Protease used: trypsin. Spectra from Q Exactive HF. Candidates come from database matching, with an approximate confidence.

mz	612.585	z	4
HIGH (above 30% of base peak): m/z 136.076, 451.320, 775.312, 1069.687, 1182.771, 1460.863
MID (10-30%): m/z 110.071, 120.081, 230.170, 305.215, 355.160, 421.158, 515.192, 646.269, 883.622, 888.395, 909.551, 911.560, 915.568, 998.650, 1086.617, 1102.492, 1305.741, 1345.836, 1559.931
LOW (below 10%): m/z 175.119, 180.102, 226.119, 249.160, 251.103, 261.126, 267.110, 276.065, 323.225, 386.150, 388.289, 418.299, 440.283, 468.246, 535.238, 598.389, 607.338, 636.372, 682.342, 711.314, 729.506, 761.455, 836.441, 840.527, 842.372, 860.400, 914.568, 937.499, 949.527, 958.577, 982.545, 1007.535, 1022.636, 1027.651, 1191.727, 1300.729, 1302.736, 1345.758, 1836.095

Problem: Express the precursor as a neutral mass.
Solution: That works out to 2446.311 Da: (m/z − 1.00728) × 4.

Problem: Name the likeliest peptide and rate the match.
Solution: LM(+15.99)C(+57.02)PQEIVDYIADK(+304.21)K(+304.21)
Confidence in the match: 0.99

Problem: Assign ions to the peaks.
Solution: imm(Y) 136.076, internal PQ 226.119, b2 261.126, intact tag 305.215, internal PQE 355.160, internal C(+57.02)PQ 386.150, b3 421.158, y1 451.320, internal PQEI 468.246, internal C(+57.02)PQE 515.192, b5 646.269, internal PQEIVD 682.342, b6-CH4SO 711.314, b6 775.312, a7 860.400, y2 883.622, b7 888.395, y3 998.650, y4 1069.687, b9 1102.492, y5 1182.771, y6 1345.836, y7 1460.863, y8 1559.931

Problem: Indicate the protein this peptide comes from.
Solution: Acyl carrier protein (Ndufab1, A6I8V9), residues 138 to 152.